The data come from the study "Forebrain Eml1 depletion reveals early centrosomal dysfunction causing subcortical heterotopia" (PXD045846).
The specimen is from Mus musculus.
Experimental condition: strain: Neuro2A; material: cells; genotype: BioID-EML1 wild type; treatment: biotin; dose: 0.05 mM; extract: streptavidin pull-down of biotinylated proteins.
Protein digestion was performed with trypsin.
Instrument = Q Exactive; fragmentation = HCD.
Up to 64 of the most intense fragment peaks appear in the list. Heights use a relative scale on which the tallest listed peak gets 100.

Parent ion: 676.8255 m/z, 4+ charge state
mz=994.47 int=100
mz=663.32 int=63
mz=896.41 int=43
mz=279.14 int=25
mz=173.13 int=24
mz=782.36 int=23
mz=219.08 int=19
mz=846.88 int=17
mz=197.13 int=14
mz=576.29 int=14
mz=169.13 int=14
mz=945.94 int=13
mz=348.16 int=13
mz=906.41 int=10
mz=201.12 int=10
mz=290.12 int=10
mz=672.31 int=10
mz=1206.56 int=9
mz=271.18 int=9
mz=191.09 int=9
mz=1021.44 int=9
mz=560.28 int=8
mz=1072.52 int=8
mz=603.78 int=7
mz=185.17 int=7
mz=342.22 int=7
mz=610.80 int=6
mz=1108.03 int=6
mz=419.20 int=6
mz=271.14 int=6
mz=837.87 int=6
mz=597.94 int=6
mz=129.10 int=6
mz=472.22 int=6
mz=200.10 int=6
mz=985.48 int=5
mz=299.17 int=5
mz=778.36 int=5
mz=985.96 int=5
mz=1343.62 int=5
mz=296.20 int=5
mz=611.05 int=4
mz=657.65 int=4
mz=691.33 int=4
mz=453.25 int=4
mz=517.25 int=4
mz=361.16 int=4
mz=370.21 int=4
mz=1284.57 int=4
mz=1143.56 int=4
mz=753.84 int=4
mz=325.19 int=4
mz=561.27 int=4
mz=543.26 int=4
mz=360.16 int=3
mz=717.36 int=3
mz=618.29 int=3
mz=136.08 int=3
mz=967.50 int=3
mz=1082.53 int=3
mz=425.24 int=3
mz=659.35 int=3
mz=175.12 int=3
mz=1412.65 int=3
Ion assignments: y17++ at 994.47; y17+++ at 663.32; y15++ at 896.41; a2+ at 173.13; y13++ at 782.36; internal-M[Oxidation]A at 219.08; y14++ at 846.88; internal-VP at 197.13; y4+ at 576.29; internal-VP-CO at 169.13; y16++ at 945.94; b3+ at 348.16; y7+ at 906.41; b2+ at 201.12; internal-M[Oxidation]AA at 290.12; y11++ at 672.31; y10+ at 1206.56; y2-NH3+ at 271.18; internal-M[Oxidation]A-CO at 191.09; y8+ at 1021.44; y19++ at 1072.52; y10++ at 603.78; y20++ at 1108.03; b4+ at 419.20; internal-AAAG at 271.14; y14-H2O++ at 837.87; y15+++ at 597.94; b5-H2O+ at 472.22; internal-AAG at 200.10; y17-H2O++ at 985.48; internal-AAGV at 299.17; y6+ at 778.36; y17-NH3++ at 985.96; y11+ at 1343.62; internal-VPV at 296.20; y5+ at 691.33; internal-M[Oxidation]AAA at 361.16; y21++ at 1143.56; y12++ at 753.84; internal-AGVP at 325.19; b6+ at 561.27; b6-H2O+ at 543.26; b8+ at 717.36; b7+ at 618.29; Y immonium at 136.08; internal-PVVE at 425.24; y1+ at 175.12
Proposed peptide: SIM[Oxidation]AAAGVPVVEGYHGKDQSDQC[Carbamidomethyl]LR - 99%
Modified residues: oxidation on M3 and carbamidomethylation on C23 | Molecular formula: C113H182N34O39S2 | Calculated mass: 2703.2745 Da | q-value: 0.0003 | Neutral mass: 2703.273 Da | Order not fixed by the main ion series: S1-I2, G16-K17, Q22-L24